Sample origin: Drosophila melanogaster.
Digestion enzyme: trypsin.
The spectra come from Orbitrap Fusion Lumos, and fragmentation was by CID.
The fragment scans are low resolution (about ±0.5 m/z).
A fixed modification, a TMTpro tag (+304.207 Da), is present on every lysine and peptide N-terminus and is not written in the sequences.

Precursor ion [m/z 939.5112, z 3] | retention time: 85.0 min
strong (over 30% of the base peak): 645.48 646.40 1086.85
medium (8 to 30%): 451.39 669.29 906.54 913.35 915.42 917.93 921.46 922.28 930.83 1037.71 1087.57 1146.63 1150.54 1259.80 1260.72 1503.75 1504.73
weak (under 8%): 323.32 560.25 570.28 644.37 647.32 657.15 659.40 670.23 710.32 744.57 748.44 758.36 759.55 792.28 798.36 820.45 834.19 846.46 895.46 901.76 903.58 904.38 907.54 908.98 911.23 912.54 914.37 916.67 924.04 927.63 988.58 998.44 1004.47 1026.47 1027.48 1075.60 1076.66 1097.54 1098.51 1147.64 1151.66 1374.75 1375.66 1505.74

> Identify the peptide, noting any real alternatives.
LADSEIAAALDEPEVDEVPPK (confidence 0.99)

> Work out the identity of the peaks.
645.48 is y_3, 1086.85 is b_18²⁺, 646.40 is y_3 iso1, 1087.57 is y_7, 1504.73 is b_12 iso1, 1503.75 is b_12, 1146.63 is b_9, 451.39 is y_1, 915.42 is b_6-H2O or b_15²⁺, 1259.80 is b_10, 1260.72 is b_10 iso1, 1374.75 is b_11, 1075.60 is b_8, 1147.64 is b_9 iso1, 1076.66 is b_8 iso1, 744.57 is y_4, 323.32 is y_3²⁺, 820.45 is b_5, 1375.66 is b_11 iso1, 1004.47 is b_7, 988.58 is y_6